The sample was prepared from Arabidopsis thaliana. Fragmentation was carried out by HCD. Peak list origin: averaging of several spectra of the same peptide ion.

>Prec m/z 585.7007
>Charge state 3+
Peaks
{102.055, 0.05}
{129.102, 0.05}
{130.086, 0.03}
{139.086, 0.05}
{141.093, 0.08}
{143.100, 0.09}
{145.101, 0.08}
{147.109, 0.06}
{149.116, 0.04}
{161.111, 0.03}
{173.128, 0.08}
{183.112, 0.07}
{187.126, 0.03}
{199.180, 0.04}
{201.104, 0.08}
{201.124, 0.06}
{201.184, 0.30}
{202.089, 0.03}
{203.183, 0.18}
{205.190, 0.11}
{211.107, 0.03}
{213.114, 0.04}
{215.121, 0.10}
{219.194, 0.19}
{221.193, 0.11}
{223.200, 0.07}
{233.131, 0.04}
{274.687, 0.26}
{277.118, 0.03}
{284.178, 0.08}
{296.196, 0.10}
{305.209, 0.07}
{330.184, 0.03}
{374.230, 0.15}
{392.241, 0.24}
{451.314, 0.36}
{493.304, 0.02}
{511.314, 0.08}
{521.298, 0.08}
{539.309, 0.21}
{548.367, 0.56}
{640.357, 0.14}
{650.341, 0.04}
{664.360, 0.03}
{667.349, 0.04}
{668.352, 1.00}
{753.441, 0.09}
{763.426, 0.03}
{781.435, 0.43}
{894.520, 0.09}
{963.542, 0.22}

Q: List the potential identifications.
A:
  [iTRAQ8plex]-SFELLSLLPK[iTRAQ8plex]	confident, 99%

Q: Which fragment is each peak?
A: imm. E 102.055; internal LS-CO 173.128; internal LS-H2O 183.112; internal LS 201.124; y2^2 274.687; internal FE 277.118; cleaved tag 305.209; b1 392.241; y1 451.314; a2 511.314; b2-H2O 521.298; b2 539.309; y2 548.367; a3 640.357; b3-H2O 650.341; b3 668.352; a4 753.441; b4-H2O 763.426; b4 781.435; b5 894.520; b6-H2O 963.542

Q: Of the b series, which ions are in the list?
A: b1, b2, b3, b4 and b5.

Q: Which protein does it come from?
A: 5-methyltetrahydropteroyltriglutamate--homocysteine methyltransferase 1 (MS1, O50008), residues 174 to 183.